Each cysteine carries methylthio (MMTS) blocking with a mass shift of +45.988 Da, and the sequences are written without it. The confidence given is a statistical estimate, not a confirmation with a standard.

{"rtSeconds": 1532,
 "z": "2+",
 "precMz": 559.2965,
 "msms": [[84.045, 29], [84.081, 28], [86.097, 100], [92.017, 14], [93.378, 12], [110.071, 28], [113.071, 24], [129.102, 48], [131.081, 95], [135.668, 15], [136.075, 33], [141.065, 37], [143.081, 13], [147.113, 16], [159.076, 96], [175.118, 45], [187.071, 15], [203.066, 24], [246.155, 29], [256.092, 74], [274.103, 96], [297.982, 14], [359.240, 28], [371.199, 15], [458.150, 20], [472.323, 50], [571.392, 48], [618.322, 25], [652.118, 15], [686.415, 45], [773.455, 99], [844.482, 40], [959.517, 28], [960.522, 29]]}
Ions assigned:
175.12	y1
246.16	y2
359.24	y3
472.32	y4
571.39	y5
686.42	y6
773.46	y7
844.48	y8
959.52	y9
159.08	b2
274.10	b3
141.07	b2-H2O
256.09	b3-H2O
131.08	a2
187.07	int. DA
203.07	int. SD
86.10	Imm-L/I
960.52	y9 M+1
Possible identities:
#1 ASDASDVIIAR (99%)
Mods: none | Precursor mass error: +0.8 ppm | Explained intensity: 74% | Cleavages seen: 9 of 10 | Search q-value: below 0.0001 | From protein: LOW QUALITY PROTEIN: twitchin-like (LOC103512392, A0A3Q0IZK0) | Residues: 5910-5920

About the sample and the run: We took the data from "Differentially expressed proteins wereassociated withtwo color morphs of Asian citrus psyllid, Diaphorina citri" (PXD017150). Sample organism: Diaphorina citri. The proteins had been digested by trypsin. Source instrument: Q Exactive.